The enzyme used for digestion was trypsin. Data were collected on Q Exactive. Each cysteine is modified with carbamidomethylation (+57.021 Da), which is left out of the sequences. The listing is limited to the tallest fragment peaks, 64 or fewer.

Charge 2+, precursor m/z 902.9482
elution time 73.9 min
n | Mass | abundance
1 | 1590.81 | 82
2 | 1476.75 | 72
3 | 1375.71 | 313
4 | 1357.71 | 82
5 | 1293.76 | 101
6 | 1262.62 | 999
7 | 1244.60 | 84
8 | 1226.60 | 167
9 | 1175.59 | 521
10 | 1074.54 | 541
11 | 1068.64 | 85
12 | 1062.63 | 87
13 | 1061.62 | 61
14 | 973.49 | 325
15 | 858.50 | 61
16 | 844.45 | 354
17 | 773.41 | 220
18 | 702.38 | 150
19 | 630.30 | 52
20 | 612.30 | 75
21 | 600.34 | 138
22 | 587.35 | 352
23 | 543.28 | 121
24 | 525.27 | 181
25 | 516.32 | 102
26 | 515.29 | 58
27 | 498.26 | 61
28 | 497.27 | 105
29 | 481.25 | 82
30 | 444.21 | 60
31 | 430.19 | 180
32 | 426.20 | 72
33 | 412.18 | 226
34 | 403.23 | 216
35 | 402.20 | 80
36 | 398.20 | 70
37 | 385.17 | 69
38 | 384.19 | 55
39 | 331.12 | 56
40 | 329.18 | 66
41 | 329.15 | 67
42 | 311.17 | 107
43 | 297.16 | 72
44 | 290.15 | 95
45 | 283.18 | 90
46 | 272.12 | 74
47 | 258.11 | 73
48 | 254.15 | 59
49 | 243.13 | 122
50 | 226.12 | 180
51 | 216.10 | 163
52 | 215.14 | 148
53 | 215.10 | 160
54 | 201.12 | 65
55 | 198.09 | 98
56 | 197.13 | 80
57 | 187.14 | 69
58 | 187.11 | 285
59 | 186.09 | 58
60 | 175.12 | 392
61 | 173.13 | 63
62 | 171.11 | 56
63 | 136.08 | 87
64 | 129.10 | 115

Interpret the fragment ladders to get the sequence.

The precursor m/z of 902.9482 at charge 2+ translates to a neutral mass of 1803.882 Da.

Start at 19.018 (water plus a proton) and follow the y series from the C-terminus:
y1 175.12: +156.10 = R
y2 290.15: +115.03 = D
y3 403.23: +113.08 = L/I
y4 516.32: +113.09 = L/I
y5 587.35: +71.03 = A
y6 702.38: +115.03 = D
y7 773.41: +71.03 = A
y8 844.45: +71.04 = A
y9 973.49: +129.04 = E
y10 1074.54: +101.05 = T
y11 1175.59: +101.05 = T
y12 1262.62: +87.03 = S
y13 1375.71: +113.09 = L/I
y14 1476.75: +101.04 = T
Going from the last y ion to the whole peptide (MH+): 328.14 = an unassigned stretch

The b ions, taken from the N-terminus, build up from a proton (1.007):
b2 215.10: +214.09 = possibly D + V
b3 272.12: +57.02 = G
b4 329.15: +57.03 = G
b5 430.19: +101.04 = T
b6 543.28: +113.09 = L/I
b7 630.30: +87.02 = S

These singly charged ions give only part of the sequence: {214.09}GGTLSTTEAADALLDR. L = Leu or Ile.

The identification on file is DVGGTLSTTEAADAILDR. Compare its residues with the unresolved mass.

214.09 = DV (calculated 214.095)
Total: 1803.885 Da calculated, 1803.882 Da from the precursor.

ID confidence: secure, 99%
Peak annotations:
- y1+, 175.12
- y2+, 290.15
- y3+, 403.23
- y4+, 516.32
- y5+, 587.35
- y6+, 702.38
- y7+, 773.41
- y8+, 844.45
- y9+, 973.49
- y10+, 1074.54
- y11+, 1175.59
- y12+, 1262.62
- y13+, 1375.71
- y14+, 1476.75
- b2+, 215.10
- b3+, 272.12
- b4+, 329.15
- b5+, 430.19
- b6+, 543.28
- b7+, 630.30
- y12-H2O+, 1244.60
- b5-H2O+, 412.18
- b6-H2O+, 525.27
- b7-H2O+, 612.30
- a2+, 187.11
- a5+, 402.20
- int. LS-CO, 173.13
- int. TL-CO, 187.14
- int. TL-H2O, 197.13
- int. GGT-H2O, 198.09
- int. LS, 201.12
- int. TL, 215.14
- int. GGT, 216.10
- int. AAD, 258.11
- int. GGTL, 329.18